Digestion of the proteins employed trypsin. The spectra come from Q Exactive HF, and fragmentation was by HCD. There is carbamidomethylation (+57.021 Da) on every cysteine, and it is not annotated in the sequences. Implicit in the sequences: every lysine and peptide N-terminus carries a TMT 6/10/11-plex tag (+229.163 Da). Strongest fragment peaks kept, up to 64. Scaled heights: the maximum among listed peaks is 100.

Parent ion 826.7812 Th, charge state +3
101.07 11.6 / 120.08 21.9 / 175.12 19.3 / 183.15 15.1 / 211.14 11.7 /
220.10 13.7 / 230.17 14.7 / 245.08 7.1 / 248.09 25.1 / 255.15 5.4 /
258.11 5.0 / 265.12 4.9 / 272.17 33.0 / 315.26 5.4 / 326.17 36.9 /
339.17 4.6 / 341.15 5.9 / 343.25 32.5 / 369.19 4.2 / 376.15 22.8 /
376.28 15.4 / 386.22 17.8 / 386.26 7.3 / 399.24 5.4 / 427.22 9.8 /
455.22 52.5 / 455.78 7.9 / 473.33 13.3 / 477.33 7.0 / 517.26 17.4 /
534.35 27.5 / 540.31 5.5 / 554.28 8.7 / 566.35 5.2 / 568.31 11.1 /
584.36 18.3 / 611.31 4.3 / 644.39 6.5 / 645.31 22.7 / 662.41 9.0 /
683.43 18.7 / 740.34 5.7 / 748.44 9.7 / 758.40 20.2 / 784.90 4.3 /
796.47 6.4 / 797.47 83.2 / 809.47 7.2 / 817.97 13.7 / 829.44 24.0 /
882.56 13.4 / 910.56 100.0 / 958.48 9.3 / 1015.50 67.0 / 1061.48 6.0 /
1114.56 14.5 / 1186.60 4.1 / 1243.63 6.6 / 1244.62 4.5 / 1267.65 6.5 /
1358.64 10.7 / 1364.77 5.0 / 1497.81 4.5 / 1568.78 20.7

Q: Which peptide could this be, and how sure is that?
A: IPGSVNIPLDEVGEALQMNPR [confident, 99%]

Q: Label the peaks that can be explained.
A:
175.12  y1
272.17  y2
386.22  y3
517.26  y4
645.31  y5
758.40  y6
829.44  y7
958.48  y8
1015.50  y9
1114.56  y10
1358.64  y12
1568.78  y14
784.90  y14²⁺
343.25  b1
584.36  b4
683.43  b5
797.47  b6
910.56  b7
1364.77  b11
255.15  y2-NH3
369.19  y3-NH3
566.35  b4-H2O
315.26  a1
882.56  a7
183.15  internal IP-CO
211.14  internal IP
245.08  internal DE
258.11  internal GEA
326.17  internal PLD
455.22  internal PLDE
554.28  internal PLDEV
568.31  internal PGSVNI
611.31  internal PLDEVG
101.07  imm Q
230.17  whole tag

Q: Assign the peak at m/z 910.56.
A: That peak, m/z 910.56, is b7: the first 7 residues (IPGSVNI), charge 1+.